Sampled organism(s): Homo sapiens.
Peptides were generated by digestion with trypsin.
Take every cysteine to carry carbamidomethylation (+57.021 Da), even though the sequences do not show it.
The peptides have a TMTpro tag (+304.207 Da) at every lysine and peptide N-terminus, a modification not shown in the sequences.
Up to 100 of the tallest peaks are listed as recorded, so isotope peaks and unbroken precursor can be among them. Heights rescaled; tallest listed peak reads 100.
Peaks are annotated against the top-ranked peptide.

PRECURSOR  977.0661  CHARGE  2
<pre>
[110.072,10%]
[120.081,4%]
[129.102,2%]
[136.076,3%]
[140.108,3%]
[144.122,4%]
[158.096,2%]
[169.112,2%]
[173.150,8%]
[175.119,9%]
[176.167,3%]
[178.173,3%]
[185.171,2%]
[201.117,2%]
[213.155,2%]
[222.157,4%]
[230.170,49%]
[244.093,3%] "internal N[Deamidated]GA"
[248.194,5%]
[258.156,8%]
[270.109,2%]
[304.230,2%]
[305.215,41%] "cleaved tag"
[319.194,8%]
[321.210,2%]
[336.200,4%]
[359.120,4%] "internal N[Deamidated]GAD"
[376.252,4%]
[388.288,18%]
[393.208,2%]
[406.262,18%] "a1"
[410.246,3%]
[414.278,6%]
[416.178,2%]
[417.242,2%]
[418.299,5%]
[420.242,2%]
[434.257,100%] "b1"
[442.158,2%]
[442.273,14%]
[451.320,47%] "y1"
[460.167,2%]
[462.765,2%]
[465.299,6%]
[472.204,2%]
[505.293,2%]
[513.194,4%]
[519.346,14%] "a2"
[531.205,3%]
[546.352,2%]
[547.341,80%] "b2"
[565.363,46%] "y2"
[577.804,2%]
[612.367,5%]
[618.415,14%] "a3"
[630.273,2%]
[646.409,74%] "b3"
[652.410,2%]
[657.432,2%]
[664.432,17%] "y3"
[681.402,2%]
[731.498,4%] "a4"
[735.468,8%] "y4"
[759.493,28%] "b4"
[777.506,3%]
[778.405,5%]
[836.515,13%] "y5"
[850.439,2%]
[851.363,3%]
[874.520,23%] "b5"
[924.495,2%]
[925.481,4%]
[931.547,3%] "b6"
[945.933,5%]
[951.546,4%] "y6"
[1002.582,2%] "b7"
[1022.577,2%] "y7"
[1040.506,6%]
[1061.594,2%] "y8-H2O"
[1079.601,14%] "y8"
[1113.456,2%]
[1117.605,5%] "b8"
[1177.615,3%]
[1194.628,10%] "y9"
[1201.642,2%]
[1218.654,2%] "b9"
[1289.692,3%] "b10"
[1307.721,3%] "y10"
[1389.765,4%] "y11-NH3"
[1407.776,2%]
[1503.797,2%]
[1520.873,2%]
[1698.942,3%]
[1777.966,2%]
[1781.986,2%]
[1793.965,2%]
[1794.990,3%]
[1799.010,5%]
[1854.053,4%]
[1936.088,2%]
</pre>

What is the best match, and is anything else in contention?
{"ELVLN[Deamidated]GADTAVNK": "90%"}

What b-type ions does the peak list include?
b1, b2, b3, b4, b5, b6, b7, b8, b9 and b10.

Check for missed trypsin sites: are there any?
No.

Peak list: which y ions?
y1, y2, y3, y4, y5, y6, y7, y8, y9 and y10.

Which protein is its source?
Probable E3 ubiquitin-protein ligase HERC4 (HERC4, Q5GLZ8), residues 878 to 890.